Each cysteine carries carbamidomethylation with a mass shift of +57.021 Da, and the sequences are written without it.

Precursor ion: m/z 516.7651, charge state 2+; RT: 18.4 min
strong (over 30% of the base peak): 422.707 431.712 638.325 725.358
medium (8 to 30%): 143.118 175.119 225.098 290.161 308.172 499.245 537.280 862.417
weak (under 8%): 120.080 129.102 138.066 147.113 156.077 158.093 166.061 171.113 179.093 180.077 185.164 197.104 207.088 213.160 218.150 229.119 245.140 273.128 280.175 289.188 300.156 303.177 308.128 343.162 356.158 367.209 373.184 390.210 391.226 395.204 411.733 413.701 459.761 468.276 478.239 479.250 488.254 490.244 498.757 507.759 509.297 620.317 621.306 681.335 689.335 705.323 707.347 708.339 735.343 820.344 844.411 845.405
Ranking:
  GIHSTFSQR	0.99
Elemental formula: C44H69N15O14
Calculated monoisotopic mass: 1031.5148 Da
Explained intensity: 81%
Backbone bonds with an ion: 8 of 8
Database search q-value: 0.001
Observed mass: 1031.516 Da
Residues whose order the peaks leave open: none
Fragment matches: y6 (725.36); y7++ (431.71); y7-H2O++ (422.71); y5 (638.33); b3 (308.17); a2 (143.12); b3-H2O (290.16); y7 (862.42); y1 (175.12); int. HS (225.10); y4 (537.28); precursor-H2O++ (507.76); y6-H2O (707.35); y3 (390.21); b4 (395.20); int. HS-H2O (207.09); y3-NH3 (373.18); y5-H2O (620.32); int. HS-CO (197.10); y1-NH3 (158.09); a4 (367.21); b5-H2O (478.24); y7-H2O (844.41); b2 (171.11); y8++ (488.25); imm F (120.08); y8-H2O++ (479.25); y2 (303.18); a3 (280.18)

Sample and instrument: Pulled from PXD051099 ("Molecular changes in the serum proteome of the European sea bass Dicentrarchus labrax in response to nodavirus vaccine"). Sample organism: Dicentrarchus labrax. Experimental condition: material: blood serum. Protease: trypsin. Acquisition instrument: Orbitrap Exploris 480.